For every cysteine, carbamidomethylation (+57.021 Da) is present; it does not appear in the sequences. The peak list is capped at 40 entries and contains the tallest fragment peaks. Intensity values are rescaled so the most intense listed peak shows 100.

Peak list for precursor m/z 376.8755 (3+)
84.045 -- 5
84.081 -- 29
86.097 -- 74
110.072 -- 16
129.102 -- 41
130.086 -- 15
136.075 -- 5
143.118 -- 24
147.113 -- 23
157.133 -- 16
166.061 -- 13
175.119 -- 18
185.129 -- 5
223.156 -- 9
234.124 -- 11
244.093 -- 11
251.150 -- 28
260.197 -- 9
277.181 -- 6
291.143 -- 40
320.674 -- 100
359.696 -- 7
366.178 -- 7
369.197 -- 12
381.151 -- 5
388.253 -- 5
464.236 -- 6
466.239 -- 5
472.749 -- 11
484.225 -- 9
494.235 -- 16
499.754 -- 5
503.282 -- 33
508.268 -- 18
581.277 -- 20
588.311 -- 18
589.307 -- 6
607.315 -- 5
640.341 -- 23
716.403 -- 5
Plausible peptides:
1. LANNKGNIER, 99%
Modified residues: none; Molecular formula: C46H81N17O16; Theoretical neutral mass: 1127.6047 Da; Precursor error: -0.0 ppm; Bond coverage: 5 of 9; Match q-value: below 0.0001; Protein: Uncharacterized protein (100123908, A0A7M7QZR4); Organism: Nasonia vitripennis; Precursor neutral mass: 1127.605 Da
Peak identities: {"175.12": "y1 +R", "588.31": "y5", "716.40": "y6 +K", "472.75": "y8(2+) +NN", "508.27": "y9(2+) +A", "185.13": "b2 +LA", "464.24": "y8-NH3(2+)", "499.75": "y9-NH3(2+)", "157.13": "a2", "84.05": "imm(E-H2O)", "84.08": "imm(K-NH3)", "86.10": "imm(L/I)"}

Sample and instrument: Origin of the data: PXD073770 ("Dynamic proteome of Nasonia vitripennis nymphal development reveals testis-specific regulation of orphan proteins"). Taxonomy: Nasonia vitripennis. Cleaved with trypsin. These spectra were measured on Q Exactive HF.